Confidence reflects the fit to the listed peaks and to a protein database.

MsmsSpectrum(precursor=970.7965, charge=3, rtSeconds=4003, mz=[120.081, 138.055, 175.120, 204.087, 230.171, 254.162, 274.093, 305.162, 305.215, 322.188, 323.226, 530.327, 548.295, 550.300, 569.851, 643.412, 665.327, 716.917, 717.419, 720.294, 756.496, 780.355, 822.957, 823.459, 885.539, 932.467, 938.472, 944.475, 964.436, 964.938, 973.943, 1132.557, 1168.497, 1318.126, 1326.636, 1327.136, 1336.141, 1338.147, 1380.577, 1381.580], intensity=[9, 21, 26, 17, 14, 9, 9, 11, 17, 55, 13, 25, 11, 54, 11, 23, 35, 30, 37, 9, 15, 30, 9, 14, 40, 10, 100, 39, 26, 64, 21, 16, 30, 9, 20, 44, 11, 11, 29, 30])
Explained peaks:
322.188	y2
550.300	y4
885.539	b5
717.419	b10-H3PO4^2+i
665.327	y5
1168.497	y9
1381.580	y11+i
716.917	b10-H3PO4^2
780.355	y6
1380.577	y11
964.436	y16-H3PO4^2
175.120	y1
530.327	b2
643.412	b3
305.215	whole tag
756.496	b4
823.459	b12-H3PO4^2+i
305.162	y2-NH3
569.851	b7^2
254.162	int(PR)
822.957	b12-H3PO4^2
120.081	immonium F
Best hit: [TMTpro]-PQILEPRPQS[Phospho]PDLC[Carbamidomethyl]DDDVEFR (prob. 0.99)
Chemical formula: C116[13C]7H194N31[15N]2O44PS
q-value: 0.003
Protein: Septin-4 (Septin4, P28661)
Species: Mus musculus
Neutral mass: 2909.368 Da

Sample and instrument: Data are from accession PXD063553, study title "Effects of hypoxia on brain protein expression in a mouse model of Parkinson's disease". Source species: Mus musculus. Sample conditions: strain: C57BL/6J; material: substantia nigra; extract: phosphopeptide enrichment (Fe-NTA); method: TMTpro multiplex, Orbitrap LC-MS/MS; mixed conditions: alpha-synuclein monomer or preformed fibril injection, normoxia (21% oxygen) or hypoxia (11% oxygen). The sample was digested using trypsin. Fragmentation | HCD.